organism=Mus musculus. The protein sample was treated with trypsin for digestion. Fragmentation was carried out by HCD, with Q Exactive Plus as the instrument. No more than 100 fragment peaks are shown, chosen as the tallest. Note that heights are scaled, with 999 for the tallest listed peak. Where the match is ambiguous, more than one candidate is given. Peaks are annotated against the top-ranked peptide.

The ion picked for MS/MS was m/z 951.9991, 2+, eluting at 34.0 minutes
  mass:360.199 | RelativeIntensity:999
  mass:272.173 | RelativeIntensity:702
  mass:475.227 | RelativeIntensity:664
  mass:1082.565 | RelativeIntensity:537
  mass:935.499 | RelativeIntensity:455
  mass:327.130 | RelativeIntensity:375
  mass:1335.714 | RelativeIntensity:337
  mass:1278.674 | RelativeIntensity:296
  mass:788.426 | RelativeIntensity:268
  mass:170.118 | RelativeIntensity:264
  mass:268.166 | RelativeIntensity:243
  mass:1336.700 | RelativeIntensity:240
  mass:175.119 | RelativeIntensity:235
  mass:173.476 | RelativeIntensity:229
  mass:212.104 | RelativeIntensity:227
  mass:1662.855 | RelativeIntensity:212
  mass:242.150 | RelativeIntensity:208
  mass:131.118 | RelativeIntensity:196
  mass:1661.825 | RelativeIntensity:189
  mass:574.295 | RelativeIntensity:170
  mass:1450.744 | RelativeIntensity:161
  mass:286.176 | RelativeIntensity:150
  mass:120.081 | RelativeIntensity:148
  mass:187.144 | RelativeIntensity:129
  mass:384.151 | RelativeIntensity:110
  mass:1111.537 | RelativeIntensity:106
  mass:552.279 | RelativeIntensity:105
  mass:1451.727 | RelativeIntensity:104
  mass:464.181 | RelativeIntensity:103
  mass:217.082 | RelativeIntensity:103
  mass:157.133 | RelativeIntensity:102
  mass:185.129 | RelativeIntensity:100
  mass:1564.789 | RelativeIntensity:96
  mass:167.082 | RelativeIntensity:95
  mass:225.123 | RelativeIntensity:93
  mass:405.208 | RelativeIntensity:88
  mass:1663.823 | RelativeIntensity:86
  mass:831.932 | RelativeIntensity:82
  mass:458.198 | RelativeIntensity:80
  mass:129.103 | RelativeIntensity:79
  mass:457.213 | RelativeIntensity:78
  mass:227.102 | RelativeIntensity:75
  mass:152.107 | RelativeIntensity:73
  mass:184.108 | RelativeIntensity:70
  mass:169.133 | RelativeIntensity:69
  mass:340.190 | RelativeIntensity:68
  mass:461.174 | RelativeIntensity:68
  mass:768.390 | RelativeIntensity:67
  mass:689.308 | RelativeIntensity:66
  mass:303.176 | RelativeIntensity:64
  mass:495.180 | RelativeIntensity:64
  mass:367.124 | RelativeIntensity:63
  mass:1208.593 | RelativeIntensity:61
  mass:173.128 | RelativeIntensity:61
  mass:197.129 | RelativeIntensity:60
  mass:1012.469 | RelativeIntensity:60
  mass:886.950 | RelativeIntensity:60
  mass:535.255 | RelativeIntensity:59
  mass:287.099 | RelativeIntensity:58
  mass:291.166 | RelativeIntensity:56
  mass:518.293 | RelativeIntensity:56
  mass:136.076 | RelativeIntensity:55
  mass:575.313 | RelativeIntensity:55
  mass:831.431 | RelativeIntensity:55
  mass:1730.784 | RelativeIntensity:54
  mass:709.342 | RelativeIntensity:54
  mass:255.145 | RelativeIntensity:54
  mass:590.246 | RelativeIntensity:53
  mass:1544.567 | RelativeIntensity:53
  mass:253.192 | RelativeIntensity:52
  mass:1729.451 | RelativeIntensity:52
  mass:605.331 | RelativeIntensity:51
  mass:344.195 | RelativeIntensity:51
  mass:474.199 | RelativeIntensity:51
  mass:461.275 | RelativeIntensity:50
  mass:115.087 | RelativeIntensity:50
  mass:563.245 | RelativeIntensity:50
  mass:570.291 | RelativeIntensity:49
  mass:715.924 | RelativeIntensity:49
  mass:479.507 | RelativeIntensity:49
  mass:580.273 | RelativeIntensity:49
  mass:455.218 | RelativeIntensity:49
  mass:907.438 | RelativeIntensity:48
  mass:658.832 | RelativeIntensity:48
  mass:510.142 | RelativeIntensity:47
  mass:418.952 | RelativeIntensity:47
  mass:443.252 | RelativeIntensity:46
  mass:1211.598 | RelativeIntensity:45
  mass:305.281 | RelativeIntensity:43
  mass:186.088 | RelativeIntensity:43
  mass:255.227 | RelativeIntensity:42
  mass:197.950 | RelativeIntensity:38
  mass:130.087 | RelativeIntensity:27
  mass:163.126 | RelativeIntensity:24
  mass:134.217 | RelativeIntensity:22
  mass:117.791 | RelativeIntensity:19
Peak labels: {"120.081": "imm. F", "169.133": "internal-PV-28", "175.119": "y1", "184.108": "internal-PN-28", "186.088": "internal-GQ", "197.129": "internal-PV", "212.104": "internal-PN", "225.123": "b2-17", "242.150": "b2", "287.099": "internal-NDG", "303.176": "y2", "327.130": "internal-PND", "344.195": "internal-PVF", "360.199": "y3", "384.151": "internal-PNDG", "457.213": "y4-18", "458.198": "y4-17", "461.275": "internal-FK(+86.04)V", "475.227": "y4", "574.295": "y5", "580.273": "internal-PNDGPV", "788.426": "y6", "831.431": "y14^2", "831.932": "y14^2 13C", "886.950": "y15-17^2", "935.499": "y7", "1082.565": "y8", "1278.674": "y10", "1335.714": "y11", "1450.744": "y12", "1564.789": "y13", "1661.825": "y14"}
Matches: {"IQPNDGPVFFK(+86.04)VDGQR": "90%"}
Chemical formula: C86H131N23O26
Bonds covered: 13 of 15
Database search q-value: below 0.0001
Taxon: Mus musculus
Order taken from the database: I1-Q2, P7-V8